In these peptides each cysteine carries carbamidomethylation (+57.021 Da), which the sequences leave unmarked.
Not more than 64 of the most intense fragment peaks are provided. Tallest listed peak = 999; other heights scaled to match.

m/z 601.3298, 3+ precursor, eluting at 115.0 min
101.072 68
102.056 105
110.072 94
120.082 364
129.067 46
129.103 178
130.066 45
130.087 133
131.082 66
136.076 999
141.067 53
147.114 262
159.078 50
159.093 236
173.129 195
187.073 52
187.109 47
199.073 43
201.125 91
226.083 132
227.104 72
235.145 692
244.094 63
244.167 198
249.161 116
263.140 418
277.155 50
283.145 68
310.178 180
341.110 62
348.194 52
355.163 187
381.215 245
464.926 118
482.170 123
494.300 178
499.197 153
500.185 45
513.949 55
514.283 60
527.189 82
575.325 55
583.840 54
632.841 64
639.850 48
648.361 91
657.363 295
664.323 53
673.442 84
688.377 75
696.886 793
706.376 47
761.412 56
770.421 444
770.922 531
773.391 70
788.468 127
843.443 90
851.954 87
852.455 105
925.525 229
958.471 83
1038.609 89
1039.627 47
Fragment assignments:
101.072	Imm-Q
102.056	Imm-E
110.072	Imm-H
120.082	Imm-F
129.103	y1-H2O
130.087	y1-NH3
136.076	Imm-Y
147.114	y1
227.104	int PE
235.145	a2
263.140	b2
355.163	int PEQ
464.926	y12^3
513.949	y13^3
514.283	y13^3 isotope
575.325	y10-NH3^2
583.840	y10^2
639.850	y11-NH3^2
648.361	y11^2
673.442	y6
688.377	y12-NH3^2
696.886	y12^2
761.412	y13-H2O^2
770.421	y13^2
770.922	y13^2 isotope
788.468	y7
843.443	y14-NH3^2
851.954	y14^2
852.455	y14^2 isotope
925.525	y8
1038.609	y9
ID: VYFPEQIHDVVRATK (99%)
Modified residues: none
Elemental formula: C83H128N22O23
Monoisotopic mass: 1800.9523 Da
Explained intensity: 67%
Backbone bonds with an ion: 10 of 14
From protein: Neutral cholesterol ester hydrolase 1 (NCEH1, Q6PIU2)
Location: 153-167
Taxon: Homo sapiens
Residues whose order the peaks leave open: V10-T14

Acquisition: The sample under study is from Homo sapiens. The sample: method: Q Exactive, LC-MS/MS. Protease for the digest: trypsin. Tandem mass spectra were obtained by HCD.